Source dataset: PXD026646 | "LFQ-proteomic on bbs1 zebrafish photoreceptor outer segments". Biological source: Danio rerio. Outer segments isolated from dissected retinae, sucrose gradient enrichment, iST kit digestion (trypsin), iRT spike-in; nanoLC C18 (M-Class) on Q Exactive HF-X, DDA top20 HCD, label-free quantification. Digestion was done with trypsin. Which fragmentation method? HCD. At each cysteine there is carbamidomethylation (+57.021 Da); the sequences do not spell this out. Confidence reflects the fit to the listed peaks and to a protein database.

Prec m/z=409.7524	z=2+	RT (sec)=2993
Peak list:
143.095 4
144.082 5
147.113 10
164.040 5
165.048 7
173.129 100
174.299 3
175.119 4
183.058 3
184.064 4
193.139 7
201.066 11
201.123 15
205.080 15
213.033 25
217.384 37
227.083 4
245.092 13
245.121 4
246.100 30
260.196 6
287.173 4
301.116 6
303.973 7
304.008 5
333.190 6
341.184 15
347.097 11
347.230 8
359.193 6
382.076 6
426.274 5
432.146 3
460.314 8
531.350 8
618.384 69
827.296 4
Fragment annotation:
| m/z | ion |
|---|---|
| 147.113 | y1 |
| 260.196 | y2 |
| 347.230 | y3 |
| 460.314 | y4 |
| 531.350 | y5 |
| 618.384 | y6 |
| 201.123 | b2 |
| 359.193 | b4 |
| 341.184 | b4-H2O |
| 173.129 | a2 |
Peptide candidates:
#1 SLSALSIK [0.99]
Molecular formula: C36H67N9O12; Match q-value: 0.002; Protein: Rp1-like 1b (rp1l1b, E7F542); Residues: 698-705; Protein's organism: Danio rerio; Observed mass: 817.490 Da; Stretches of unproven order: S1-L2